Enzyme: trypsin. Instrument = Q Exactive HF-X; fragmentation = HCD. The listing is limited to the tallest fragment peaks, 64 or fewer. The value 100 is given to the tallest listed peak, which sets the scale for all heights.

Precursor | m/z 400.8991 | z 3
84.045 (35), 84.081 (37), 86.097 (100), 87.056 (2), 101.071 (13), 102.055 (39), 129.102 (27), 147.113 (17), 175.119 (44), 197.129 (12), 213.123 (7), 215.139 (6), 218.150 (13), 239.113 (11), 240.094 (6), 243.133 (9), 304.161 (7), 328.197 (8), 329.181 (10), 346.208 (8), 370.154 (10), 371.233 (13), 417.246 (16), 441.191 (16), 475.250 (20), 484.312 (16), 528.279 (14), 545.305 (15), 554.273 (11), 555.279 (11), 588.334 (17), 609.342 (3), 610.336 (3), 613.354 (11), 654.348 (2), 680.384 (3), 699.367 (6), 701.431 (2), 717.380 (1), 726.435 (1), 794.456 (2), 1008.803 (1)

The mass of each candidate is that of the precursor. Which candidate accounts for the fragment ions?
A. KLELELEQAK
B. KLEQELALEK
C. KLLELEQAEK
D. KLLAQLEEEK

Selected: A, KLELELEQAK. Matched b and y ions: 10 for A, 2 for B, 5 for C and 1 for D.

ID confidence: very strong
Assignments: Imm-E-H2O at 84.045; Imm-K-NH3 at 84.081; Imm-L/I at 86.097; Imm-Q at 101.071; Imm-E at 102.055; y1-H2O at 129.102; y1 at 147.113; int(LE-CO) at 215.139; y2 at 218.150; int(LE) at 243.133; y3-H2O at 328.197; y3-NH3 at 329.181; y3 at 346.208; b3 at 371.233; y4 at 475.250; b4 at 484.312; y9-NH3^2+ at 528.279; y5 at 588.334; b5 at 613.354; y6-H2O at 699.367; y6 at 717.380; b6 at 726.435
Likely co-fragmented peptide: THMALVQLER/3 at m/z 399.89, with y1 at 175.119; b2 at 239.113; y2 at 304.161; b3 at 370.154; y3 at 417.246; b4 at 441.191; y4 at 545.305; b5 at 554.273